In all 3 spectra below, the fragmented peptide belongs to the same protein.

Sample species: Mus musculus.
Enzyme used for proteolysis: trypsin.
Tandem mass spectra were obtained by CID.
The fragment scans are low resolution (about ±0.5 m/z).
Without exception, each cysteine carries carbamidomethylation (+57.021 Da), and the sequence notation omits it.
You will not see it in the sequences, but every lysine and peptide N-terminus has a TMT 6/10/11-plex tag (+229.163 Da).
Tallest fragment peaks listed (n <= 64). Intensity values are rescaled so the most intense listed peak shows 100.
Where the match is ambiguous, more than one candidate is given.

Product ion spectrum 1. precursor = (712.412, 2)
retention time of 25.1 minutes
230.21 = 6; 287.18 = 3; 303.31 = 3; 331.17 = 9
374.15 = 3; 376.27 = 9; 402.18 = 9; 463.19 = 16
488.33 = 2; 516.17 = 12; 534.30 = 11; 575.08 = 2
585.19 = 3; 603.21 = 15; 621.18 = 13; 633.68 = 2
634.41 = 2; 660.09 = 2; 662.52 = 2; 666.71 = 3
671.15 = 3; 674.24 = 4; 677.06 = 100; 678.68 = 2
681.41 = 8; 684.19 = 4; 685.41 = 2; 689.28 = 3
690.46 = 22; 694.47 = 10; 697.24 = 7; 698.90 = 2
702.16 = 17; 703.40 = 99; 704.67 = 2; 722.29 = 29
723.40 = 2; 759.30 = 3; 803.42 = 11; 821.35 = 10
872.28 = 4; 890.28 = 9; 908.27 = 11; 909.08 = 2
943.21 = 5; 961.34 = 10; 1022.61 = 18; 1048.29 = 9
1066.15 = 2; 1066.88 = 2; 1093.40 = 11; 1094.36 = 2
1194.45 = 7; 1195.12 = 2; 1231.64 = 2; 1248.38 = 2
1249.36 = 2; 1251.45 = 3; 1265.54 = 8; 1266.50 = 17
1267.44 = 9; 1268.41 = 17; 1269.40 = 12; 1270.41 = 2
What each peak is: 331.17 (b1), 374.15 (a2), 376.27 (y1), 402.18 (b2), 463.19 (y2), 516.17 (b3), 534.30 (y3), 575.08 (a4), 585.19 (b4-H2O), 603.21 (b4), 621.18 (y4), 674.24 (a5), 684.19 (b5-H2O), 702.16 (b5), 703.40 (precursor-H2O(2+)), 722.29 (y5), 723.40 (y5 isotope), 803.42 (b6), 821.35 (y6), 872.28 (b7-H2O), 890.28 (b7), 908.27 (y7), 909.08 (y7 isotope), 961.34 (b8), 1022.61 (y8), 1048.29 (b9), 1093.40 (y9), 1094.36 (y9 isotope)
Match: TANSVTSASK, 99%

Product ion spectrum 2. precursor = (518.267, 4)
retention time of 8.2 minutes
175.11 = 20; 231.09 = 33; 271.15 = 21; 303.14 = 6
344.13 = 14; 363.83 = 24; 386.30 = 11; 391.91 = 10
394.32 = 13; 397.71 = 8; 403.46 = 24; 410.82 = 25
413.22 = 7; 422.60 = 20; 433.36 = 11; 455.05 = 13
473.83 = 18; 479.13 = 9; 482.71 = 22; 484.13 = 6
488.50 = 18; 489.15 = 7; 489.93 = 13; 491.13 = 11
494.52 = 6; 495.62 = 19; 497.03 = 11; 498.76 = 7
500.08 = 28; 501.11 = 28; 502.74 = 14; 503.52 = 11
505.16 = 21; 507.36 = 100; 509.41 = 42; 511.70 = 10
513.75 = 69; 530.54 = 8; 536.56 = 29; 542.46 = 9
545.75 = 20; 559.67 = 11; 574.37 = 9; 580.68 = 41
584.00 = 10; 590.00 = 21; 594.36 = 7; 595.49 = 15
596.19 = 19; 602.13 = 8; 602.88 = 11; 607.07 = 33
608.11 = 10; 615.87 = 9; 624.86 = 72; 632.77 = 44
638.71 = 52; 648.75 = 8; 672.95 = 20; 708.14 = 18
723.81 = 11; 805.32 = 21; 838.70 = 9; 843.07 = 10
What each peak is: 175.11 (y1), 303.14 (y2), 363.83 (b4(2+)), 386.30 (b1), 513.75 (precursor-H2O(4+)), 594.36 (b3-NH3), 607.07 (y5), 608.11 (y5 isotope), 632.77 (b15(3+)), 672.95 (y12(2+) or b10-H2O(2+)), 708.14 (y6), 805.32 (y7), 843.07 (y15(2+))
Match: RPQDRPQTGPTSGCQR, 99%

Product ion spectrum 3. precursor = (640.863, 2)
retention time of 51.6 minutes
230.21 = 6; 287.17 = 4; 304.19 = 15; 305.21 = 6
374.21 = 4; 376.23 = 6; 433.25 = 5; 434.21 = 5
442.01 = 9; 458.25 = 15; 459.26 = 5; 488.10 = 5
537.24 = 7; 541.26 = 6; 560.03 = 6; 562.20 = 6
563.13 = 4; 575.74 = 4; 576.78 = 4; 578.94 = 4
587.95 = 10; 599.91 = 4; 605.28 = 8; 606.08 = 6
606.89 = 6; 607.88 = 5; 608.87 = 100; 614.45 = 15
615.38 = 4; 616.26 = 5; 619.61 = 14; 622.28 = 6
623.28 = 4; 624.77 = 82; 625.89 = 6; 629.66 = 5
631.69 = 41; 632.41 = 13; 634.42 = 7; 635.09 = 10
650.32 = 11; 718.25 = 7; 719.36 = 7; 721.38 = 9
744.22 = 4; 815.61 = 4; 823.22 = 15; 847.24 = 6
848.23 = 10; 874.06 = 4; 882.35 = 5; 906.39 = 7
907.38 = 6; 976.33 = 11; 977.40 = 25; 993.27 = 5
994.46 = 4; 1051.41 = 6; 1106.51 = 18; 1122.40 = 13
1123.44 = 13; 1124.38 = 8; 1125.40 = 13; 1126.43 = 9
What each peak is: 287.17 (b1), 374.21 (b2), 537.24 (b3), 622.28 (a4), 631.69 (precursor-H2O(2+)), 650.32 (b4), 721.38 (b5), 906.39 (b7), 976.33 (b8-NH3 or y9-H2O), 977.40 (y9-NH3), 1106.51 (b9)
Match: GSYLAGQSIR, 99%

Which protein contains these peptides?
Methenyltetrahydrofolate synthase domain-containing protein (Mthfsd, D3Z4L1).

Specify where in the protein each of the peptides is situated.
GSYLAGQSIR (41-50), RPQDRPQTGPTSGCQR (270-285), TANSVTSASK (305-314).

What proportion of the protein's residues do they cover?
Together they cover 36 out of 319 residues (11%).